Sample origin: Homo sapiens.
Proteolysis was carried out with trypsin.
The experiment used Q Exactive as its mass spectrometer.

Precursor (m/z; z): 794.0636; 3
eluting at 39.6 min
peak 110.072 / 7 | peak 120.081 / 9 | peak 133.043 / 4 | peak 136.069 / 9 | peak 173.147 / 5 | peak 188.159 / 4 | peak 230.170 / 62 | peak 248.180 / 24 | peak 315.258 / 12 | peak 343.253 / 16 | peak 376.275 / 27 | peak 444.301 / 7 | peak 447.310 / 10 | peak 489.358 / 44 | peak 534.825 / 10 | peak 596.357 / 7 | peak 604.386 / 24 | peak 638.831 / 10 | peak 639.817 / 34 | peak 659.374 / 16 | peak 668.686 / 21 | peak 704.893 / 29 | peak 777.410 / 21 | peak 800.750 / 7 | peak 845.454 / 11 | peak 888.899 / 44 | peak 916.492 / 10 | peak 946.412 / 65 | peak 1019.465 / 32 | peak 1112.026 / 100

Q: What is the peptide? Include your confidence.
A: [TMT6plex]-IGC[Carbamidomethyl]VWAADRDC[Carbamidomethyl]AGDDLK[TMT6plex]
Chance of being right: 99%

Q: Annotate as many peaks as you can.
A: 946.412 b15++, 230.170 cleaved tag, 888.899 b14++, 489.358 y2, 639.817 y9++, 1019.465 y16++, 376.275 y1, 604.386 y3, 343.253 b1, 659.374 b4, 315.258 a1, 845.454 b5, 916.492 b6, 133.043 C(cam) immonium

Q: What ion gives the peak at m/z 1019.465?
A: At m/z 1019.465 the ion is y16++, which denotes the last 16 residues (GCVWAADRDCAGDDLK), charge 2+.

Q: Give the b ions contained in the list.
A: b1, b4, b5, b6, b14 and b15.

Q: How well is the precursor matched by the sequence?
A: Expected m/z 794.0645; deviation -1.1 ppm.